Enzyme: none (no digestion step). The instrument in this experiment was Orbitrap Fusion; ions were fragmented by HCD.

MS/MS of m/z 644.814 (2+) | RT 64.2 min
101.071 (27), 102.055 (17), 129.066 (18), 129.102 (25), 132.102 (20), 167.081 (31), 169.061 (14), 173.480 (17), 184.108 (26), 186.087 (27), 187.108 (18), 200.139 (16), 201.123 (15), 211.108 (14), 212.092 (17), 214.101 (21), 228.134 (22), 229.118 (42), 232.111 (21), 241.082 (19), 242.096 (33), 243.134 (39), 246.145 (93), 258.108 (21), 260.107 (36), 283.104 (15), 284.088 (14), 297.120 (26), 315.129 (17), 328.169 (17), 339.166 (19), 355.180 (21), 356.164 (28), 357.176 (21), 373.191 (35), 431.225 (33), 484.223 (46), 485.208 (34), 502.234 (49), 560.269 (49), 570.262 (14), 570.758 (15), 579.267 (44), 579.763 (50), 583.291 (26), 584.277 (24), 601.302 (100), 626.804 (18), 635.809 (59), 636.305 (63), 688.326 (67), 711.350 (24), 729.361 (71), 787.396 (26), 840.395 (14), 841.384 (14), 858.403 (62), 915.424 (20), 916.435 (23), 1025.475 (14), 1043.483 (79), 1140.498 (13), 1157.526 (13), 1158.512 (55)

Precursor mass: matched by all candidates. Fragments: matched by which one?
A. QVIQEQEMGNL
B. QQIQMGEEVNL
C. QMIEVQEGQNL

Choice C, QMIEVQEGQNL. b and y ions matched in the spectrum: 5 for A, 4 for B and 16 for C.

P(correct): 0.99
Peak labels: 601.302: b5, 246.145: y2, 1043.483: b9, 729.361: b6, 688.326: y6, 636.305: prec-NH3^2+, 858.403: b7, 635.809: prec-H2O^2+, 560.269: y5, 502.234: b4, 484.223: b4-H2O, 229.118: y2-NH3, 243.134: internal-IE, 260.107: b2, 373.191: b3, 485.208: b4-NH3, 242.096: b2-H2O, 431.225: y4, 356.164: b3-NH3, 186.087: internal-GQ, 101.071: a1, 583.291: b5-H2O, 297.120: internal-QEG-H2O, 787.396: y7, 584.277: b5-NH3, 711.350: b6-H2O, 916.435: y8, 228.134: y2-H2O, 232.111: a2, 357.176: y3-NH3, 258.108: internal-QE, 355.180: b3-H2O, 132.102: y1, 915.424: b8, 315.129: internal-QEG, 102.055: imm. E, 840.395: b7-H2O, 1025.475: b9-H2O, 841.384: b7-NH3, 1157.526: b10, 1140.498: b10-NH3